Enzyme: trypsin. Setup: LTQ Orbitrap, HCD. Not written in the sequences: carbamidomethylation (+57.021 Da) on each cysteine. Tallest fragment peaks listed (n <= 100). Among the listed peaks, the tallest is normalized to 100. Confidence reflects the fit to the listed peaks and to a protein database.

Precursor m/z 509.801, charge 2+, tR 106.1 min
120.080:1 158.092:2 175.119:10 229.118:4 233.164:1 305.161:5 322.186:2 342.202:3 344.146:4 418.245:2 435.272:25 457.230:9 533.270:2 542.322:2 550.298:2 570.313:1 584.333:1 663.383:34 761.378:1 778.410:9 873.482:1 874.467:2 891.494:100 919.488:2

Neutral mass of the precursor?
It comes to 1017.587 Da, via (m/z − 1.00728) × 2.

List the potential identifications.
#1 (+28.03)-VLDLDLFR, fairly high, 90%

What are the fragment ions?
y1 = 175.12; y2 = 322.19; y3 = 435.27; y4 = 550.30; y5 = 663.38; y6 = 778.41; y7 = 891.49; b5 = 584.33; y1-NH3 = 158.09; y2-NH3 = 305.16; y3-NH3 = 418.25; y4-NH3 = 533.27; y6-NH3 = 761.38; y7-H2O = 873.48; y7-NH3 = 874.47; int LD = 229.12; int LDL = 342.20; int DLD = 344.15; int LDLD = 457.23; Imm-F = 120.08

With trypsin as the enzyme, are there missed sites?
No, none.

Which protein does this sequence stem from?
Serine--tRNA ligase, cytoplasmic (Sars1, P26638), residues 2 to 9.

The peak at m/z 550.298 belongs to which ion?
The peak at m/z 550.298 belongs to y4, i.e. the last 4 residues (DLFR), charge 1+.